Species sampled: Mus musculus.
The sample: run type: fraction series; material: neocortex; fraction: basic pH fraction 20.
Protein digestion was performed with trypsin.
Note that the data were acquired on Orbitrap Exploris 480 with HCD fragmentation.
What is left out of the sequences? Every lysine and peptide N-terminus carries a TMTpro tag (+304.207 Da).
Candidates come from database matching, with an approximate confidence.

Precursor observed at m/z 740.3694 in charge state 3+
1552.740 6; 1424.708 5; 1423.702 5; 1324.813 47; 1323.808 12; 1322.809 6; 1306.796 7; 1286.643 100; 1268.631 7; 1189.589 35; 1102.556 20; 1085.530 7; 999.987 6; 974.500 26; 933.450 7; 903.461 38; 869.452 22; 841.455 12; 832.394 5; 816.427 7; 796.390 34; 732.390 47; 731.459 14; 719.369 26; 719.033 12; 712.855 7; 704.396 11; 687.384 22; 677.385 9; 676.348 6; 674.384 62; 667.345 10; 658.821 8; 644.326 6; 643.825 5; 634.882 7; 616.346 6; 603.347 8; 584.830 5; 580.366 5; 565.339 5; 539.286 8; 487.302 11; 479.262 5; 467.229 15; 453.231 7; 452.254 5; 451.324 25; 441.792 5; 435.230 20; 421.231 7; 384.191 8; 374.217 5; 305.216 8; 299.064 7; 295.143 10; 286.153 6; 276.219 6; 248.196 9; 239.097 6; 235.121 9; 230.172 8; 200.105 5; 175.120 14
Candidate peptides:
1) M[+15.9949]SQEHPSQASEAELAQR (0.99)
Mods: oxidation on M1; Theoretical neutral mass: 2218.0609 Da; Precursor mass error: +11.5 ppm; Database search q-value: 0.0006; Species: Mus musculus; Order not fixed by the main ion series: A15-Q16
Matched peaks:
y12 1286.64
b4-CH4SO 732.39
y8 903.46
y11 1189.59
b4 796.39
y9 974.50
precursor-CH4SO(3+)+i 719.37
b5-CH4SO 869.45
y6 687.38
y10 1102.56
b5(2+) 467.23
y1 175.12
precursor-CH4SO(3+) 719.03
y4 487.30
b3 667.35
int(HP) 235.12
b9(2+) 658.82
intact tag 305.22
b3-CH4SO 603.35
b2 539.29
int(PSQA) 384.19
y10-NH3 1085.53
b5 933.45
y7 816.43
y12-H2O 1268.63
y2-NH3 286.15
y5 616.35
y12(2+)+i 644.33
y14 1552.74
y13+i 1424.71
int(QA) 200.11
y15-NH3(2+) 832.39
y12(2+) 643.83
y13 1423.70
b1 452.25
y3 374.22